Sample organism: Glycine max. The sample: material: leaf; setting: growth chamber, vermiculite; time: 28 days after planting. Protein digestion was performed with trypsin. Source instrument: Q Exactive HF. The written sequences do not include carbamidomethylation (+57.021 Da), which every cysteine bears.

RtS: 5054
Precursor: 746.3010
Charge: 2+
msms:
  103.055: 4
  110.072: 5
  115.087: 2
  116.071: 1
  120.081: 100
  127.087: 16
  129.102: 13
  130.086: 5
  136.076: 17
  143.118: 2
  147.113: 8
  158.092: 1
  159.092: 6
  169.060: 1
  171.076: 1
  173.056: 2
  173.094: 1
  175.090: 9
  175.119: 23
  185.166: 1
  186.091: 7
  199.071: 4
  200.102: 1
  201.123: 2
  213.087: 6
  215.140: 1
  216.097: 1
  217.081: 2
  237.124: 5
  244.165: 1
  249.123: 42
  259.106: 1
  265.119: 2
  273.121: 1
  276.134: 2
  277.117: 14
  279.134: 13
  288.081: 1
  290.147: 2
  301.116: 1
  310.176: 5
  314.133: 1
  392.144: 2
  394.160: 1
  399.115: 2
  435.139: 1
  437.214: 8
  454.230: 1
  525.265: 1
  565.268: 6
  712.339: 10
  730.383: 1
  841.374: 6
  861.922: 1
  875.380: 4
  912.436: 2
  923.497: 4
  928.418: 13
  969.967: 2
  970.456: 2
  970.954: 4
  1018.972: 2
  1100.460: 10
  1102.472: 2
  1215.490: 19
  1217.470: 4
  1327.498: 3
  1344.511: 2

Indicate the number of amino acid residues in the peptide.
Length: 12 residues.

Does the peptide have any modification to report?
No.

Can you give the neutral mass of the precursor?
M = (m/z − 1.00728) × 2 = 1490.587 Da.

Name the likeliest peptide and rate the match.
FEDGDSEFQFDR
Probability: 90%

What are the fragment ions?
120.081: immonium F | 158.092: y1-NH3+ | 173.056: internal-DG | 175.119: y1+ | 199.071: internal-SE-H2O | 217.081: internal-SE | 249.123: a2+ | 259.106: b2-H2O+ | 273.121: y2-NH3+ | 276.134: internal-FQ | 277.117: b2+ | 288.081: internal-DGD | 290.147: y2+ | 392.144: b3+ | 437.214: y3+ | 565.268: y4+ | 712.339: y5+ | 841.374: y6+ | 928.418: y7+ | 1100.460: y9+ | 1215.490: y10+ | 1327.498: y11-NH3+ | 1344.511: y11+

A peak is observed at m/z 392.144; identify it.
The signal at m/z 392.144 corresponds to b3+, namely the first 3 residues (FED), charge 1+.

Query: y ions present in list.
y1, y2, y3, y4, y5, y6, y7, y9, y10 and y11.

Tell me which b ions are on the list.
b2 and b3.